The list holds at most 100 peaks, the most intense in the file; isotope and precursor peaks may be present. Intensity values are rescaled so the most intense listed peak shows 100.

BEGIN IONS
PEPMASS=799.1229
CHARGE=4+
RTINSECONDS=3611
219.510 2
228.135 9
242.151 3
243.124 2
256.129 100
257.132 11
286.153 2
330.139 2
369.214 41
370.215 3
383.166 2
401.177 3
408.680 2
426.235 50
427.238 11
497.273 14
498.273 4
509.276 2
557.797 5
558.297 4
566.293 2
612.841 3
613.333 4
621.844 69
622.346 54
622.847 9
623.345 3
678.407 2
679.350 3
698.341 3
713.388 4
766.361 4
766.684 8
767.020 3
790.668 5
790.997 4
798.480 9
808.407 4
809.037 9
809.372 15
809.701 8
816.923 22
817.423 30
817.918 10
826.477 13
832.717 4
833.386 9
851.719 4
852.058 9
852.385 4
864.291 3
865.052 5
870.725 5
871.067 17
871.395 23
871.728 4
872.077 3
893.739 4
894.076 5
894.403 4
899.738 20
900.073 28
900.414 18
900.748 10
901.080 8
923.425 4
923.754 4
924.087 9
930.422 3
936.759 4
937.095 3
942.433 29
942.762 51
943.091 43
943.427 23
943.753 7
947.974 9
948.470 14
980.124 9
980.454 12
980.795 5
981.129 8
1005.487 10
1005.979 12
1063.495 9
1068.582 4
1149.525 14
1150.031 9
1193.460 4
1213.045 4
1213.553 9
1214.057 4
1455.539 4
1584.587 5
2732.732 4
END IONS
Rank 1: (ac)-AAALGASGGAGAGDDDFDQFDKPGAERSWRR
Reliability: confident, 99%
Modified residues: acetylation on the N-terminus
Molecular formula: C135H201N43O48
Monoisotopic mass: 3192.4609 Da
Mass error: +0.5 ppm
Backbone bonds with an ion: 16 of 30
Protein match: RNA-binding protein 33 (RBM33, Q96EV2)
Position in protein: 2-32
Neutral mass: 3192.462 Da
Residues the ladder does not order: A1-A3, G11-A12, G13-D15, F17-D18, Q19-F20, G24-R31
Explained peaks:
- y8 2+, 509.28
- y9 2+, 557.80
- y10 2+, 621.84
- y11 2+, 679.35
- y13 2+, 816.92
- y15 2+, 947.97
- y16 2+, 1005.49
- y19 3+, 766.36
- y21 2+, 1213.05
- y21 3+, 809.04
- y22 3+, 832.72
- y23 3+, 851.72
- y24 3+, 870.73
- y25 3+, 899.74
- y26 3+, 923.43
- y27 3+, 942.43
- y28 3+, 980.12
- b3, 256.13
- b4, 369.21
- b5, 426.24
- b6, 497.27
- b9, 698.34
- y10-H2O 2+, 612.84
- y10-NH3 2+, 613.33
- b7-H2O, 566.29
- b11-H2O, 808.41
- a3, 228.14
- ALG internal, 242.15
- ER internal, 286.15
- b3 M+1, 257.13
- b4 M+1, 370.22
- b5 M+1, 427.24
- b6 M+1, 498.27
- y9 2+ M+1, 558.30
- y10 2+ M+1, 622.35
- y10 2+ M+2, 622.85
- y10 2+ M+3, 623.35
- y21 3+ M+1, 809.37
- y21 3+ M+2, 809.70
- y13 2+ M+1, 817.42
- y13 2+ M+2, 817.92
- y23 3+ M+1, 852.06
- y25 3+ M+1, 900.07
- y25 3+ M+2, 900.41
- y25 3+ M+3, 900.75
- y26 3+ M+1, 923.75
- y26 3+ M+2, 924.09
- y27 3+ M+1, 942.76
- y27 3+ M+2, 943.09
- y27 3+ M+3, 943.43
- y15 2+ M+1, 948.47
- y28 3+ M+1, 980.45
- y28 3+ M+2, 980.80
- y28 3+ M+3, 981.13
- y21 2+ M+1, 1213.55
- y21 2+ M+2, 1214.06

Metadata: The sample was sourced from Homo sapiens. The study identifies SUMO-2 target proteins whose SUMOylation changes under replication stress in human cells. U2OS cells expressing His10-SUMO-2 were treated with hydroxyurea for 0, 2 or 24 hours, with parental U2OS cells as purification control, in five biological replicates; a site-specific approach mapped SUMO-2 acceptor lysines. Recorded for this sample: strain: U2OS; extract: His10-SUMO-2 conjugate purification (denaturing). The peptides come from proteins digested with trypsin. Tandem mass spectra were obtained by HCD.